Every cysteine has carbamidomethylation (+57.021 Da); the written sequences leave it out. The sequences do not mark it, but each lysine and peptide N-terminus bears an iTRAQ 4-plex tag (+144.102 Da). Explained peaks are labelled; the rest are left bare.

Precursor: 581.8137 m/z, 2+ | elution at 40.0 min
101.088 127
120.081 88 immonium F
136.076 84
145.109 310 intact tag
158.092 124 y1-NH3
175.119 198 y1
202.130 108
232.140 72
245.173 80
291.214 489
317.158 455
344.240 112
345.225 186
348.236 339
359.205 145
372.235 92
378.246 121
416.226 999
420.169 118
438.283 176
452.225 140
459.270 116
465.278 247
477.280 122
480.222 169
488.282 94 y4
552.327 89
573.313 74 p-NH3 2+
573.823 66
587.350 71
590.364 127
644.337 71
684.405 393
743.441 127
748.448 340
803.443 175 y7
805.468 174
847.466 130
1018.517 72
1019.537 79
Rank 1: NTPAFLAER
Conf.: moderate
Also possible: CNGVLEGIR via the M+1 peak - very weak
Precursor neutral mass: 1161.613 Da

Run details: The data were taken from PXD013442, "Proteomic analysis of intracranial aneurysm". Sampled organism(s): Homo sapiens. The peptides come from proteins digested with trypsin. Tandem mass spectra were obtained on LTQ Orbitrap by means of HCD fragmentation.